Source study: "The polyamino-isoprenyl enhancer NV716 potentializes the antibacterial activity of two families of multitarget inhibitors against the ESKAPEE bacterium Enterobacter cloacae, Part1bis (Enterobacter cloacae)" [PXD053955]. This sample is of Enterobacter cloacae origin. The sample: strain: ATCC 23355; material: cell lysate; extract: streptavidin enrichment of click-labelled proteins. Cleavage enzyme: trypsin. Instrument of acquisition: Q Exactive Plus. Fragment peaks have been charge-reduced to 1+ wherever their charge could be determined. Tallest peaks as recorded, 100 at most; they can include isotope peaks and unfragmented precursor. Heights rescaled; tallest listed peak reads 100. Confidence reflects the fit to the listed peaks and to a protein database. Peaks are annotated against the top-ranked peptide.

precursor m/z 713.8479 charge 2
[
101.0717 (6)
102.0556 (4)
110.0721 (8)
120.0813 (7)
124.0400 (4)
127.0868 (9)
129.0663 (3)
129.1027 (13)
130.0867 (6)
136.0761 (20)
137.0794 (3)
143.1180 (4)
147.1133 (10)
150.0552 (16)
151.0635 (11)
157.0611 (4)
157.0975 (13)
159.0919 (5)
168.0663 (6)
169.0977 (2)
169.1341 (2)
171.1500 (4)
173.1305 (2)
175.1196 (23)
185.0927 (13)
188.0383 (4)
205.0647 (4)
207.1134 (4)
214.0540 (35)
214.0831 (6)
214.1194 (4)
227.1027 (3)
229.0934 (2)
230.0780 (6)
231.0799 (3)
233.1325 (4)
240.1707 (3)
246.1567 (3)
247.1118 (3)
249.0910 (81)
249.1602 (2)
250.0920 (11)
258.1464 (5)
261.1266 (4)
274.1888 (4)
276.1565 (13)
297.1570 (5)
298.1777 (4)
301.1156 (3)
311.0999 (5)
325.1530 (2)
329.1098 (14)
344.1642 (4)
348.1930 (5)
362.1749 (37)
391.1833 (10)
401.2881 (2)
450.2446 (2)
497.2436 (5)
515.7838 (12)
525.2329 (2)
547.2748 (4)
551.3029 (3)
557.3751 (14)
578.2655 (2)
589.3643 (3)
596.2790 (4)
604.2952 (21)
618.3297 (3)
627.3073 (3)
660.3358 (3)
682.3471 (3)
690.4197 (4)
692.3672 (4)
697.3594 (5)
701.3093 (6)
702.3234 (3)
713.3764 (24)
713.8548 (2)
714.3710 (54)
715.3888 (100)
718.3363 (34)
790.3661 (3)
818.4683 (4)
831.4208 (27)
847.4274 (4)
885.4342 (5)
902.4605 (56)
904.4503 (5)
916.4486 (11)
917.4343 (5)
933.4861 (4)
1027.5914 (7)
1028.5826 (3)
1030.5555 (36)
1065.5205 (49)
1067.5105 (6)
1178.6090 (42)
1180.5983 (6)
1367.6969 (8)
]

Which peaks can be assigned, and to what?
- 102.0556: imm(E)
- 129.1027: y1-H2O
- 130.0867: y1-NH3
- 136.0761: imm(Y)
- 137.0794: imm(Y) 13C
- 147.1133: y1
- 157.0975: internal GV
- 185.0927: b2-CH4SO
- 214.1194: internal GGV
- 229.0934: internal NGG
- 233.1325: internal M[Oxidation]L-CO
- 249.0910: b2
- 250.0920: b2 13C
- 258.1464: y2-H2O
- 261.1266: internal M[Oxidation]L
- 276.1565: y2
- 298.1777: b3-CH4SO
- 344.1642: b3-H2O
- 348.1930: internal LYA
- 362.1749: b3
- 391.1833: y3
- 547.2748: y5
- 578.2655: b5-H2O
- 596.2790: b5
- 604.2952: y6
- 701.3093: y7-NH3
- 713.8548: precursor²⁺
- 718.3363: y7
- 831.4208: y8
- 885.4342: y9-NH3
- 902.4605: y9
- 1065.5205: y10
- 1178.6090: y11

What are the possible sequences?
TM[Oxidation]LYAINGGVDEK
Confidence: confident
Also possible: n/a

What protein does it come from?
Formate acetyltransferase (WP5S18C02_16880, A0A6S5JQE4), residues 442 to 454; the same sequence is also encoded elsewhere (other genes: 2).